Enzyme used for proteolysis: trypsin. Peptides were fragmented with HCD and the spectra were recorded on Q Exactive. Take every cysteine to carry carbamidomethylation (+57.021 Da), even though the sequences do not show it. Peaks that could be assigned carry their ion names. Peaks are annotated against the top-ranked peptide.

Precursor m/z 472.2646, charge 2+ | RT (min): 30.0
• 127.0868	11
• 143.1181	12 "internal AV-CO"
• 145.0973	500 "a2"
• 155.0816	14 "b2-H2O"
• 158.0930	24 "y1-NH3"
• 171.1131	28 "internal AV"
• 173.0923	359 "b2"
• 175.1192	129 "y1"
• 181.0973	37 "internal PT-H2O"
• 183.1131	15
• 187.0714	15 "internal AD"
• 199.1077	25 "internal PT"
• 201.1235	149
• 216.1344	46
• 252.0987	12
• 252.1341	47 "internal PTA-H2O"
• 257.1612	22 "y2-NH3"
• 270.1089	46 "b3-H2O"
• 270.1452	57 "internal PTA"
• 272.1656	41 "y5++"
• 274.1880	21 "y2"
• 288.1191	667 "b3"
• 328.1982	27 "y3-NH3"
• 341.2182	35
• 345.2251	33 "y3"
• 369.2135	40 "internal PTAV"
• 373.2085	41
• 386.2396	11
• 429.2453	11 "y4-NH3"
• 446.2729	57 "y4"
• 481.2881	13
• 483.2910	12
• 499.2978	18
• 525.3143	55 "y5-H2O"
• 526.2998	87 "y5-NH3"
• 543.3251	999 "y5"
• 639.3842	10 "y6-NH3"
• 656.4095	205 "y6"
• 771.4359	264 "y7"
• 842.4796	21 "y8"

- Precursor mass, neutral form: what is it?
  Neutral mass = 2 × (m/z − 1.00728) = 942.515 Da.

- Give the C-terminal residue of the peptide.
  R, that is, arginine.

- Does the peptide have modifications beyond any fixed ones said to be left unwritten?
  Nope.

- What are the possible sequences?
  TADIPTAVR
Estimated confidence: confident

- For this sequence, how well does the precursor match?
  +1.3 ppm, based on a calculated m/z of 472.2640.

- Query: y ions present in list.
  y1, y2, y3, y4, y5, y6, y7 and y8.

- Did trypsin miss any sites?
  Zero.